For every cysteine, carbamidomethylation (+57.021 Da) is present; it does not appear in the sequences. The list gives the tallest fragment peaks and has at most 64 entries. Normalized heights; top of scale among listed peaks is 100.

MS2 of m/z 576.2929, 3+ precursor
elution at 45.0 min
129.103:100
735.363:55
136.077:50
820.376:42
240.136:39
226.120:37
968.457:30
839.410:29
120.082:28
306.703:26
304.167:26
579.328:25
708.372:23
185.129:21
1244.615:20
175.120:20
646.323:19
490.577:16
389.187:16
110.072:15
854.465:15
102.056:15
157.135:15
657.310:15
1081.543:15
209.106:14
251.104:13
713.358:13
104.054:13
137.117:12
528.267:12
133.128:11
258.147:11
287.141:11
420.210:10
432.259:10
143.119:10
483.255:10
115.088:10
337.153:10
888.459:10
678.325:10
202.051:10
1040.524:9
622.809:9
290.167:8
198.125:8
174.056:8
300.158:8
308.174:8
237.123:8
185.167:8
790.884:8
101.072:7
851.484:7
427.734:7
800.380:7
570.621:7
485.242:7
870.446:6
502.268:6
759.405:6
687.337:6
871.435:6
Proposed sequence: KEPQYLEMEFKER, probability 99%
Monoisotopic mass: 1725.8396 Da | Precursor mass error: +10.0 ppm | Explained intensity: 56% | Cleavages seen: 10 of 12 | Protein: Integrator complex subunit 1 (INTS1, Q8N201) | Order not fixed by the main ion series: K1-E2, P3-Q4
Peak identities:
129.103:100 [?]
735.363:55 [y11^2]
136.077:50 [Imm-Y]
820.376:42 [?]
240.136:39 [b2-H2O]
226.120:37 [int. PQ]
968.457:30 [y7]
839.410:29 [y6]
120.082:28 [Imm-F]
306.703:26 [?]
304.167:26 [y2]
579.328:25 [y4]
708.372:23 [y5]
185.129:21 [?]
1244.615:20 [y9]
175.120:20 [y1]
646.323:19 [b5]
490.577:16 [y11^3]
389.187:16 [int. PQY]
110.072:15 [?]
854.465:15 [?]
102.056:15 [Imm-E]
157.135:15 [?]
657.310:15 [?]
1081.543:15 [y8]
209.106:14 [?]
251.104:13 [?]
713.358:13 [?]
104.054:13 [Imm-M]
137.117:12 [?]
528.267:12 [?]
133.128:11 [?]
258.147:11 [b2]
287.141:11 [?]
420.210:10 [y6^2]
432.259:10 [y3]
143.119:10 [?]
483.255:10 [b4]
115.088:10 [?]
337.153:10 [?]
888.459:10 [b7]
678.325:10 [y10-NH3^2]
202.051:10 [?]
1040.524:9 [?]
622.809:9 [y9^2]
290.167:8 [y4^2]
198.125:8 [int. PQ-CO]
174.056:8 [?]
300.158:8 [?]
308.174:8 [?]
237.123:8 [?]
185.167:8 [?]
790.884:8 [y12-H2O^2]
101.072:7 [Imm-Q]
851.484:7 [?]
427.734:7 [?]
800.380:7 [?]
570.621:7 [p-NH3^3]
485.242:7 [?]
870.446:6 [b7-H2O]
502.268:6 [int. PQYL]
759.405:6 [b6]
687.337:6 [?]
871.435:6 [?]

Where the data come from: The sample is from Homo sapiens. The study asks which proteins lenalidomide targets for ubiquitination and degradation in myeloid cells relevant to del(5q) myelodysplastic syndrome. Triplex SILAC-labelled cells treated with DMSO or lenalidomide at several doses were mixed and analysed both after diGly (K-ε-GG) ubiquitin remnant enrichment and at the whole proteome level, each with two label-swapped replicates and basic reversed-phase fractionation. Conditions of this sample: extract: whole proteome; method: triplex SILAC (light/medium/heavy), basic reversed-phase fractionation, Q Exactive; silac mix: light DMSO, medium lenalidomide 1 uM, heavy lenalidomide 10 uM; fraction: 19. enzyme=trypsin. Which fragmentation method? HCD.